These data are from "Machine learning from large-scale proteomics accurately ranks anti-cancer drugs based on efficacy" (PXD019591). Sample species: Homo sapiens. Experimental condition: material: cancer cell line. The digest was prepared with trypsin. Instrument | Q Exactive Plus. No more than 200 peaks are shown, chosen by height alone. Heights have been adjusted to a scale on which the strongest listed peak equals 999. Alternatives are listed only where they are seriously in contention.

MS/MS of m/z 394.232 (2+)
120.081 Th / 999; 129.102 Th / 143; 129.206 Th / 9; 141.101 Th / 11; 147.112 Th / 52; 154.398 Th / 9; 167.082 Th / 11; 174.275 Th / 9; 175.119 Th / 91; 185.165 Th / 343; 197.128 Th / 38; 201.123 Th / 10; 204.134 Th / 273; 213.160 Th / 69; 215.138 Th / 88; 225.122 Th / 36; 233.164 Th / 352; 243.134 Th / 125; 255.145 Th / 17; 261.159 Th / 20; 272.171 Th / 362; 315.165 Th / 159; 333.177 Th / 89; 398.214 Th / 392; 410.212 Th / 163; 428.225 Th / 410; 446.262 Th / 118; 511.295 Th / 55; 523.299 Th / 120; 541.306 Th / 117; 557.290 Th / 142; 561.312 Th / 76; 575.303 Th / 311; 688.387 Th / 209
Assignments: y1+ at 147.112; y2+ at 204.134; y3+ at 333.177; y4+ at 446.262; y5+ at 575.303; y6+ at 688.387; b2+ at 213.160; y1-H2O+ at 129.102; y3-H2O+ at 315.165; y5-H2O+ at 557.290; a2+ at 185.165
Best match: VLELEGK
Probability correct: 0.99
Alternatives: none close
Molecular formula: C35H62N8O12
Matched intensity: 35%
Measured neutral mass: 786.449 Da
Peptide ends: one end was not made by the enzyme